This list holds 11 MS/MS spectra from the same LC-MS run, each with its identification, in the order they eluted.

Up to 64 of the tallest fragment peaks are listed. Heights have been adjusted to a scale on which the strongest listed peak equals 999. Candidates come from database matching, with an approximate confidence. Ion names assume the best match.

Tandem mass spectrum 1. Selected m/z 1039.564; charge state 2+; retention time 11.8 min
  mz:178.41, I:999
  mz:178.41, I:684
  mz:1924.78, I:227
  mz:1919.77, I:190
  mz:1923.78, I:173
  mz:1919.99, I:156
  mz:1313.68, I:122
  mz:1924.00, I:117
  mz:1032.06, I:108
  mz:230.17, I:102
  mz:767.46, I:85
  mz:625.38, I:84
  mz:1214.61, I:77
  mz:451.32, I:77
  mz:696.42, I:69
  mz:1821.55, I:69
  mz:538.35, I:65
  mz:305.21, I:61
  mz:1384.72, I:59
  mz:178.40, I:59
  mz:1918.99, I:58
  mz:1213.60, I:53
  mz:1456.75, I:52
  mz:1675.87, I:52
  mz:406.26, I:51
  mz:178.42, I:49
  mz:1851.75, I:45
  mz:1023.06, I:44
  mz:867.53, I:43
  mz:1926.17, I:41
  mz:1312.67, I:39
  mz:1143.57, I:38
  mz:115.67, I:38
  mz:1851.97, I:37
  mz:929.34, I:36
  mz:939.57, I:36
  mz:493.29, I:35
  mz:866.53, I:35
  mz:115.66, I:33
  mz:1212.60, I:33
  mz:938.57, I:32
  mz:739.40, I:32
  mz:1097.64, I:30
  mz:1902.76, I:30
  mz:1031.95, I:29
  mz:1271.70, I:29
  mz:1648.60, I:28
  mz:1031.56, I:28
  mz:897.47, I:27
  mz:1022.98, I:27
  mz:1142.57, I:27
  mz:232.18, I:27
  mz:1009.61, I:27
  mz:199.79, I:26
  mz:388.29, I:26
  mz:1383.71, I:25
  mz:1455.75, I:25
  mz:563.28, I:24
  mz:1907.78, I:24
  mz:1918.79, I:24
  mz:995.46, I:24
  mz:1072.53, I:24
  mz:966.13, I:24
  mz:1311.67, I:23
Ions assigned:
y1 +K(+304.21) 451.32
y2 +S 538.35
y3 +S 625.38
y4 +A 696.42
y5 +A 767.46
y6 +V 866.53
b1 +(+304.21)-T 406.26
b2 +S 493.29
b11 1212.60
b12 +V 1311.67
tag ion 305.21
Potential peptides:
- (+304.21)-TSTGSASSSAAVAASSK(+304.21), probability 0.90

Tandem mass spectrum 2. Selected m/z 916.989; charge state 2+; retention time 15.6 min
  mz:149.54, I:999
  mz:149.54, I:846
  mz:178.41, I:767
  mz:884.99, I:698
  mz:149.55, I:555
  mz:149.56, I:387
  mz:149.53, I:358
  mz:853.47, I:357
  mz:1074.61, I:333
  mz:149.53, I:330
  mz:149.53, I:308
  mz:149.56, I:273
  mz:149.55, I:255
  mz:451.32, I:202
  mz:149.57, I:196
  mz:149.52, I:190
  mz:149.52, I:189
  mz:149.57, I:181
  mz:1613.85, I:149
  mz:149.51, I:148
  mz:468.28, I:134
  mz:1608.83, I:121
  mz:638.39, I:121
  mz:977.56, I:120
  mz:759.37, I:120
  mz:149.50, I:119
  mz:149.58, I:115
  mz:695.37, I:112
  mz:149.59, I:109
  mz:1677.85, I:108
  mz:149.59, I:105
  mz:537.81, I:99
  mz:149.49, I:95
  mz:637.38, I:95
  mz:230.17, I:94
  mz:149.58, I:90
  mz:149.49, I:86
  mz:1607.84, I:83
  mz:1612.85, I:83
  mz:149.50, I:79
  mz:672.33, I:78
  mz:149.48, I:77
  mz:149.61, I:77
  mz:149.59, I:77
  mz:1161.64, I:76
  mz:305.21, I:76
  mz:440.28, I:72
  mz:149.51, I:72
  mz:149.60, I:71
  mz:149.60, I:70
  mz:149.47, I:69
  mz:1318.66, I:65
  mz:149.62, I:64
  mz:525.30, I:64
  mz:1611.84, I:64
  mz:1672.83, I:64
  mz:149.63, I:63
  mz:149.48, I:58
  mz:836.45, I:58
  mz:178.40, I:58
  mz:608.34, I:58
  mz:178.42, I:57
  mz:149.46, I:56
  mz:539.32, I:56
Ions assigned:
y1 +K(+304.21) 451.32
y3 +AD 637.38
y7 977.56
y8 +P 1074.61
y8^2 537.81
y9 +S 1161.64
b1 +(+304.21)-Y 468.28
b2 +G 525.30
b3 +M(+15.99) 672.33
b4 +S 759.37
b3-CH4SO 608.34
b4-CH4SO 695.37
b11-CH4SO 1318.66
a1 440.28
parent-CH4SO^2 884.99
tag ion 305.21
Potential peptides:
- (+304.21)-YGM(+15.99)SPPGSVADK(+304.21), probability 0.90

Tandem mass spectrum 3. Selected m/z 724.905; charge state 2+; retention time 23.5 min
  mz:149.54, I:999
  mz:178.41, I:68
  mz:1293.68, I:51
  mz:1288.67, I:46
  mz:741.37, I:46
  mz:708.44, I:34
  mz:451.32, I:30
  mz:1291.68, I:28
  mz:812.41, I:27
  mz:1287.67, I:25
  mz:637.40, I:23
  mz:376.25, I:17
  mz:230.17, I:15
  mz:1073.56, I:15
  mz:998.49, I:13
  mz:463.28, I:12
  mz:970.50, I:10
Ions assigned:
y1 +K(+304.21) 451.32
y2 +W 637.40
y3 +A 708.44
y6 +SYD 1073.56
b1 +(+304.21)-A 376.25
b2 +S 463.28
b4 +YD 741.37
b5 +A 812.41
b6 +W 998.49
a6 970.50
Potential peptides:
- (+304.21)-ASYDAWK(+304.21), probability 0.90

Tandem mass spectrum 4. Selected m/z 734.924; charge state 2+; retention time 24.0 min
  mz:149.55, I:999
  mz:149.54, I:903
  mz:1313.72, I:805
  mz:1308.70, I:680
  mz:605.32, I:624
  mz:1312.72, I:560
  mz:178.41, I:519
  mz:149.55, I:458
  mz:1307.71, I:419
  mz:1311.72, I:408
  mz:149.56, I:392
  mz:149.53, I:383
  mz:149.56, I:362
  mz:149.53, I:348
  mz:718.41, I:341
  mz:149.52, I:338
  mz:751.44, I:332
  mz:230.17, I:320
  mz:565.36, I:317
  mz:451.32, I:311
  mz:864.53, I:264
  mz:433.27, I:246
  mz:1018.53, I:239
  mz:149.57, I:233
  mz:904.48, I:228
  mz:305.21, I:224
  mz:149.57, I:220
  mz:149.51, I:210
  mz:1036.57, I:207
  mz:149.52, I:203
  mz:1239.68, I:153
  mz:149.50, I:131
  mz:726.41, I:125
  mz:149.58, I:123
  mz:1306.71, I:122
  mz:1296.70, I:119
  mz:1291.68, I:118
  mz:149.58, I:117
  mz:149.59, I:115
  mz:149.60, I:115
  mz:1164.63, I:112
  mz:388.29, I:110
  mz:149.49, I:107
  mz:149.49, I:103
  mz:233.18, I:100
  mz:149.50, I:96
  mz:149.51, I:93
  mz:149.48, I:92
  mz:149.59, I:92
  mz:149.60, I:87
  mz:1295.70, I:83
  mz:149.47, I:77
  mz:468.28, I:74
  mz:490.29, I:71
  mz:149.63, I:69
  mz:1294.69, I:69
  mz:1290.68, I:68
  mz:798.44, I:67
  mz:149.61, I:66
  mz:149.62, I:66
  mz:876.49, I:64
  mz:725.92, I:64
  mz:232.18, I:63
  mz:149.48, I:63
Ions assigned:
y1 +K(+304.21) 451.32
y2 +N 565.36
y3 +W 751.44
y4 +I 864.53
y6 +GD 1036.57
b1 +(+304.21)-Q 433.27
b2 +G 490.29
b3 +D 605.32
b4 +I 718.41
b5 +W 904.48
b6 +N 1018.53
a5 876.49
parent-H2O^2 725.92
parent-NH3^2 726.41
tag ion 305.21
Potential peptides:
- (+304.21)-QGDIWNK(+304.21), probability 0.99

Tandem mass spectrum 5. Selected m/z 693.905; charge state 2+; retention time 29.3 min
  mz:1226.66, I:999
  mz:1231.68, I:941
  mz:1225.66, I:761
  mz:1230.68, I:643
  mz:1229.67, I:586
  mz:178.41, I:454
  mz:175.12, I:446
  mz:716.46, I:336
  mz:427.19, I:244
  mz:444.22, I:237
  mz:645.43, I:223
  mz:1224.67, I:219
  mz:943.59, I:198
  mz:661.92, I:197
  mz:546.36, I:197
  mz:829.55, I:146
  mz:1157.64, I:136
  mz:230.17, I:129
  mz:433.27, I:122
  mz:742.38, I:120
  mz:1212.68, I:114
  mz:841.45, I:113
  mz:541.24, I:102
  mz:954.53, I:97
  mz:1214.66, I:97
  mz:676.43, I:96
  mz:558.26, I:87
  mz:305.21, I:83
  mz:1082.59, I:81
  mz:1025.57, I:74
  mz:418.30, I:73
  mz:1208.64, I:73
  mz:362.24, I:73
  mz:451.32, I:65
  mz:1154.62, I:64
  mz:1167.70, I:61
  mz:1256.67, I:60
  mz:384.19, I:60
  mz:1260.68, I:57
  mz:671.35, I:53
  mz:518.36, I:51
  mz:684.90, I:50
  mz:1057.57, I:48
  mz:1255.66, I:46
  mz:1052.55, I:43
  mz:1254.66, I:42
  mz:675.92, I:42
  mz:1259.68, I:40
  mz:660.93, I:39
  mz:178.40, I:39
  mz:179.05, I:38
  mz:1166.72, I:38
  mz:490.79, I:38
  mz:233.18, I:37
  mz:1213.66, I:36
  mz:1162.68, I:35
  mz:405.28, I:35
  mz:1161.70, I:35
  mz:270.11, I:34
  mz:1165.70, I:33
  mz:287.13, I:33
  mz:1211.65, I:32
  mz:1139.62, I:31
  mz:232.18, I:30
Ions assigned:
y1 +R 175.12
y4 +PGD 444.22
y5 +N 558.26
y6 +I 671.35
y7 +A 742.38
y8 +V 841.45
y9 +L 954.53
y10 +A 1025.57
b1 +(+304.21)-G 362.24
b2 +A 433.27
b3 +L 546.36
b4 +V 645.43
b5 +A 716.46
b6 +I 829.55
b7 +N 943.59
b10 +PGD 1212.68
y4-NH3 427.19
y5-NH3 541.24
a2 405.28
a3 518.36
parent-H2O^2 684.90
internal PGD 270.11
tag ion 305.21
Potential peptides:
- (+304.21)-GALVAINPGDR, probability 0.99

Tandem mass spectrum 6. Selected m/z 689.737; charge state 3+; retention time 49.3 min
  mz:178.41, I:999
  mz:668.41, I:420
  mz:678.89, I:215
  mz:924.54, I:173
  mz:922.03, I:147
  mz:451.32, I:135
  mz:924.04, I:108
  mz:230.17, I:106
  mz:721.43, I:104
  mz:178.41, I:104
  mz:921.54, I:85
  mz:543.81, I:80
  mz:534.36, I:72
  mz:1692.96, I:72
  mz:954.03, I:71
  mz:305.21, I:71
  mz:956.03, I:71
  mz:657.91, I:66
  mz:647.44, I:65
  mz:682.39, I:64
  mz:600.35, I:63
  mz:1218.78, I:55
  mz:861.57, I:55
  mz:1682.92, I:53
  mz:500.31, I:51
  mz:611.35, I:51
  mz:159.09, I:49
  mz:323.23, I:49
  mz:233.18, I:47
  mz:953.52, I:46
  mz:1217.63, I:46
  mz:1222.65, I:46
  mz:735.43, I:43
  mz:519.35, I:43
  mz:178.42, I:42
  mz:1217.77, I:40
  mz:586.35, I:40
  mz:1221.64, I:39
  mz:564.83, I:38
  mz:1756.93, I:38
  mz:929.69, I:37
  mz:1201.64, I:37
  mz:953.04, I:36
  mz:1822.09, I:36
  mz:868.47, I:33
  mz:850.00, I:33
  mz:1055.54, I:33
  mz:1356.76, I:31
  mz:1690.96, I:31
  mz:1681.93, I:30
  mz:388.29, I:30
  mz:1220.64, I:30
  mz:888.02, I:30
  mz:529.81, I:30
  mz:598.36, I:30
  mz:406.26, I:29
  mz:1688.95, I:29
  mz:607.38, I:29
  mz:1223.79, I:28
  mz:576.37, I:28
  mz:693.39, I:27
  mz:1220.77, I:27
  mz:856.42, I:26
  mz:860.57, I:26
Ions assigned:
y1 +K(+304.21) 451.32
y2 +M(+15.99) 598.36
b3^2 +(+304.21)-FK(+304.21)D 500.31
b4^2 +E 564.83
b6 +LD 1356.76
b6^2 678.89
b7^2 +I 735.43
y2-CH4SO 534.36
y3-CH4SO 647.44
y5-H2O 921.54
parent-CH4SO^3 668.41
tag ion 305.21
Potential peptides:
- (+304.21)-FK(+304.21)DELDIM(+15.99)K(+304.21), probability 0.90

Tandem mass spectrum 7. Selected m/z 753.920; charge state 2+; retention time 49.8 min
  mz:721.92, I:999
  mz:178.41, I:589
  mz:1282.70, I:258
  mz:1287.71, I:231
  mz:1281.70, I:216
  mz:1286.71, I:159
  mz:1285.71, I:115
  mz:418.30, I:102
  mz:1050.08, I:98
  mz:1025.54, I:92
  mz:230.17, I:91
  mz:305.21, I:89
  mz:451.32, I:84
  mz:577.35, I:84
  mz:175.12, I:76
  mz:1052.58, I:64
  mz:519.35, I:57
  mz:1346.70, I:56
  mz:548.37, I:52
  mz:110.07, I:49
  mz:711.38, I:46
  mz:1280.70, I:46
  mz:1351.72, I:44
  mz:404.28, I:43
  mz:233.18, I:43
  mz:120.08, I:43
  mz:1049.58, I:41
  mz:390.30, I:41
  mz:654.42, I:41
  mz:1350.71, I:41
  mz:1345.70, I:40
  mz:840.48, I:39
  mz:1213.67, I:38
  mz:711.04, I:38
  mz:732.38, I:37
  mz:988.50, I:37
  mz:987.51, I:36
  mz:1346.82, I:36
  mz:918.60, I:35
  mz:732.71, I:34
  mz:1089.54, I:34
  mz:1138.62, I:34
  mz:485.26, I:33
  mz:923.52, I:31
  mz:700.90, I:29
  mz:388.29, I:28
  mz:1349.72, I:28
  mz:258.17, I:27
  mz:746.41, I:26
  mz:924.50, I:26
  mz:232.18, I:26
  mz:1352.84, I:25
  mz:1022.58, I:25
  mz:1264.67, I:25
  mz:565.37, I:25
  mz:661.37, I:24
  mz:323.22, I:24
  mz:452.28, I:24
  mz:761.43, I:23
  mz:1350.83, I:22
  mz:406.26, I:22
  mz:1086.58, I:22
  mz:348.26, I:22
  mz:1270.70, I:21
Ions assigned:
y1 +R 175.12
y8 988.50
y9 +T 1089.54
b1 +(+304.21)-L 418.30
b2 +T 519.35
b5 +YGT 840.48
b6 +M(+15.99) 987.51
b7 +V 1086.58
y7-CH4SO 761.43
y8-CH4SO 924.50
y9-CH4SO 1025.54
b6-CH4SO 923.52
b7-CH4SO 1022.58
a1 390.30
a3 654.42
parent-CH4SO^2 721.92
imm(F) 120.08
tag ion 305.21
Potential peptides:
- (+304.21)-LTYGTM(+15.99)VFVR, probability 0.90

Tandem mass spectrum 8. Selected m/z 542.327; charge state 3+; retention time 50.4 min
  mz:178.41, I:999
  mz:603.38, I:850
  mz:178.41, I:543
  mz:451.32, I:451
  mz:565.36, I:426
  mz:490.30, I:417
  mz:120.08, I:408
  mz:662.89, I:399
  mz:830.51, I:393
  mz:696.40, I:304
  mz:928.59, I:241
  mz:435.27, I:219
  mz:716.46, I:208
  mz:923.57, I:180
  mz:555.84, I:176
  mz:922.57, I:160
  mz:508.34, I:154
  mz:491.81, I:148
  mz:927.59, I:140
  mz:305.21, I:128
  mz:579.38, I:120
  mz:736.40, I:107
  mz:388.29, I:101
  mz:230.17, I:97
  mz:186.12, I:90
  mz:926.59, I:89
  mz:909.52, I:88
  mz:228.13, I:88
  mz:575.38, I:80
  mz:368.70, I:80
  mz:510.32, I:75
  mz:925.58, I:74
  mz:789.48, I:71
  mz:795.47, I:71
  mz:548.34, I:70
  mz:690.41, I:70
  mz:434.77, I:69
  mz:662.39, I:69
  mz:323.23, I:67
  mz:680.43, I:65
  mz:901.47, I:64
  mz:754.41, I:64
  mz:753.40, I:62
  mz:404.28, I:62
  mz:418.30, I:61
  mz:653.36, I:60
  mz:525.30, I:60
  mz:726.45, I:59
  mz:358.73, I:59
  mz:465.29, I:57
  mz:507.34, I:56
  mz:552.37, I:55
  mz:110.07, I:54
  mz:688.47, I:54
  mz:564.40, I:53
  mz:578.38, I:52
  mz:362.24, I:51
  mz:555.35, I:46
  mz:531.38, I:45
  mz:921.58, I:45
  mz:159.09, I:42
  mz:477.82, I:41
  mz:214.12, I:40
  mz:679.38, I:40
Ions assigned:
y1 +K(+304.21) 451.32
y2 +N 565.36
y3 +M 696.40
y4 +V 795.47
y5 +N 909.52
b1 +(+304.21)-G 362.24
b2 +Q 490.30
b3 +L 603.38
b4 +I 716.46
b5 +N 830.51
y2-NH3 548.34
y3-NH3 679.38
a3 575.38
a4 688.47
tag ion 305.21
Potential peptides:
- (+304.21)-GQLINVMNK(+304.21), probability 0.99

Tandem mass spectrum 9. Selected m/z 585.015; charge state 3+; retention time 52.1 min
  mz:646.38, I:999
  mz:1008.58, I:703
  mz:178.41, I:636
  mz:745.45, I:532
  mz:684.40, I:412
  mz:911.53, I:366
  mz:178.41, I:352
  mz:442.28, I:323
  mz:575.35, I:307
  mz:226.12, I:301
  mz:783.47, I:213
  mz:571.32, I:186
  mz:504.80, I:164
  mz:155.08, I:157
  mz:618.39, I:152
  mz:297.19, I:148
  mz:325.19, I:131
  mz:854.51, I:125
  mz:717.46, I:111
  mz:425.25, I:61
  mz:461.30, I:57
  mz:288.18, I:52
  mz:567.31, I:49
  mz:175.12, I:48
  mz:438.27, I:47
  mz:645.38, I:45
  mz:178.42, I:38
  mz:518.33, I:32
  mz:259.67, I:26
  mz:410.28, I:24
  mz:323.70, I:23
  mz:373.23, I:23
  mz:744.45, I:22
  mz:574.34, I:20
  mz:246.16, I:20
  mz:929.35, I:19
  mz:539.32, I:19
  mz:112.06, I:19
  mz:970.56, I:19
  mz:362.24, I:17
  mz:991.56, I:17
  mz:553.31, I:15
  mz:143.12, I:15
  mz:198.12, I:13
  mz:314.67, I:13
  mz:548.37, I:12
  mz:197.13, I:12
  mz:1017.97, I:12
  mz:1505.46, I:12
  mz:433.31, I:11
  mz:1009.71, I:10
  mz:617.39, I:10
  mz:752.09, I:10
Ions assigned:
y1 +R 175.12
y2 +A 246.16
y4 +PV 442.28
y5 +E 571.32
y6 +L 684.40
y7 +V 783.47
y8 +A 854.51
y9 +G 911.53
y10 +P 1008.58
y10^2 504.80
b1 +(+304.21)-G 362.24
b2 +V 461.30
b3 +G 518.33
b4 +G 575.35
b5 +A 646.38
b6 +V 745.45
b9 +PGA 970.56
y4-NH3 425.25
y5-H2O 553.31
y10-NH3 991.56
a2 433.31
a5 618.39
a6 717.46
internal PG 155.08
internal VP 197.13
internal PGA 226.12
internal GAVP 325.19
internal PGAVL 438.27
internal PGAVLE 567.31
Potential peptides:
- (+304.21)-GVGGAVPGAVLEPVAR, probability 0.99

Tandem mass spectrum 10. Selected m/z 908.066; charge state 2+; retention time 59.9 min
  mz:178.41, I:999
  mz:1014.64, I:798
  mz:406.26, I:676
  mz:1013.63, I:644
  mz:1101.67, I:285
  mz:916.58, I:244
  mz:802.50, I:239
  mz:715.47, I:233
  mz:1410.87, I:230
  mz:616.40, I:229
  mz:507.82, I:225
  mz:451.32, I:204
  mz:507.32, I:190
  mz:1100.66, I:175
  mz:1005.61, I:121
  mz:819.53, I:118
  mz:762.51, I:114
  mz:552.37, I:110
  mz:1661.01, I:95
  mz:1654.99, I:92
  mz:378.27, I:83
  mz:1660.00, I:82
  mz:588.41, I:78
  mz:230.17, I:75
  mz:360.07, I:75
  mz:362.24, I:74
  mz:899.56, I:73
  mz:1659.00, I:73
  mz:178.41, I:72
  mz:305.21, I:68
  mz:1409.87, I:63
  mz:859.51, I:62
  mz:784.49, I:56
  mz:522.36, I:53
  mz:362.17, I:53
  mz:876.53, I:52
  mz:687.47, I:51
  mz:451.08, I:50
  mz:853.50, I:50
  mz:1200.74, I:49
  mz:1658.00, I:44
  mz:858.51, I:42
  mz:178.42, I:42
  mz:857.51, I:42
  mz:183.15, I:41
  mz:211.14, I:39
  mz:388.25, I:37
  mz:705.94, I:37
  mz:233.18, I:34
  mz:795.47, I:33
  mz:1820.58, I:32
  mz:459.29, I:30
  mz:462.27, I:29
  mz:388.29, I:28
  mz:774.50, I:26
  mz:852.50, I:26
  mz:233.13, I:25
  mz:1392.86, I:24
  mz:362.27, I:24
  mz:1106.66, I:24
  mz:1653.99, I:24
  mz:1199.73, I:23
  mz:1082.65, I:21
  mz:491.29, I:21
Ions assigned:
y1 +K(+304.21) 451.32
y2 +T 552.37
y4 +PL 762.51
y5 +G 819.53
y6 +P 916.58
y7 +P 1013.63
y7^2 507.32
y8 +S 1100.66
y9 +V 1199.73
y11 +PL 1409.87
b1 +(+304.21)-T 406.26
b3 +PL 616.40
b4 +V 715.47
b5 +S 802.50
y8-H2O 1082.65
b5-H2O 784.49
a1 378.27
a3 588.41
a4 687.47
a5 774.50
internal PL-CO 183.15
internal PL 211.14
internal PPGPL 462.27
tag ion 305.21
y7^2 M+1 507.82
y7 M+1 1014.64
Potential peptides:
- (+304.21)-TPLVSPPGPLTK(+304.21), probability 0.99

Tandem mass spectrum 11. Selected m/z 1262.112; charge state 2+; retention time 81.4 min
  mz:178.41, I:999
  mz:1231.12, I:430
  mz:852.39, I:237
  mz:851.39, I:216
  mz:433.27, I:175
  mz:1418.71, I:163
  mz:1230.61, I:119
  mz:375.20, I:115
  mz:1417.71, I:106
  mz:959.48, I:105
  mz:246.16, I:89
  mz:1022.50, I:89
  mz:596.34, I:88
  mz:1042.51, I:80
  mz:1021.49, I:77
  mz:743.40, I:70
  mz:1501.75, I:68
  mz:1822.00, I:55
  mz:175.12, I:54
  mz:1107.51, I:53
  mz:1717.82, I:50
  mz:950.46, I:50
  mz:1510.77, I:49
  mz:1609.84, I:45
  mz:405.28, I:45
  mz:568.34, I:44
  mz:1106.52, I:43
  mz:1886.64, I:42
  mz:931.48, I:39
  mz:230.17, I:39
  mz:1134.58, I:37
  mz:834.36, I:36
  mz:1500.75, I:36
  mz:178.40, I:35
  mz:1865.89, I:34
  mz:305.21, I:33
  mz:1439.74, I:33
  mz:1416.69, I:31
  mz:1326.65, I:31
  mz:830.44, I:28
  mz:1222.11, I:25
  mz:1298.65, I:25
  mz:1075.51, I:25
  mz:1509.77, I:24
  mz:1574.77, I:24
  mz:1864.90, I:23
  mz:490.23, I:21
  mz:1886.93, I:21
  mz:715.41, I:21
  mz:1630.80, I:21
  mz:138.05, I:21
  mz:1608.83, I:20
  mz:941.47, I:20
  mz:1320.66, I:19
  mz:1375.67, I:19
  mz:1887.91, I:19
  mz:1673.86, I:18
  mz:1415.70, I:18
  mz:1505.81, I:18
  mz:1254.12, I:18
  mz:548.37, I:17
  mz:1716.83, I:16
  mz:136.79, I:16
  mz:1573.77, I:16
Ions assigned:
y1 +R 175.12
y2 +A 246.16
y3 +E 375.20
y4 +D 490.23
y7 +PYT 851.39
y8 +V 950.46
y9 +A 1021.49
y10 +L 1134.58
y11 +W 1320.66
y12 +P 1417.71
b1 +(+304.21)-Q 433.27
b2 +Y 596.34
b3 +F 743.40
b4 +S 830.44
b5 +E 959.48
b6 +M(+15.99) 1106.52
b10 1573.77
y7-NH3 834.36
y13-CH4SO 1500.75
y15-CH4SO 1716.83
b5-H2O 941.47
b6-CH4SO 1042.51
b10-CH4SO 1509.77
b11-CH4SO 1608.83
a1 405.28
a2 568.34
a3 715.41
a5 931.48
tag ion 305.21
y9 M+1 1022.50
b6 M+1 1107.51
y12 M+1 1418.71
b10 M+1 1574.77
Potential peptides:
- (+304.21)-QYFSEM(+15.99)PWLAVPYTDEAR, probability 0.99

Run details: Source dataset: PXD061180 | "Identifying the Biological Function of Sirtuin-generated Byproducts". The sample was prepared from Homo sapiens. Conditions of this sample: strain: HCT116; material: cell lysate; extract: soluble fraction after 48-58 °C heat gradient; multiplexed treatments: water control, O-acetyl-ADP-ribose, ADP-ribose, nicotinamide, NAD, AMP (1 mM each). The proteins were cleaved with trypsin. For these measurements the instrument was Orbitrap Fusion Lumos and fragmentation was done by HCD.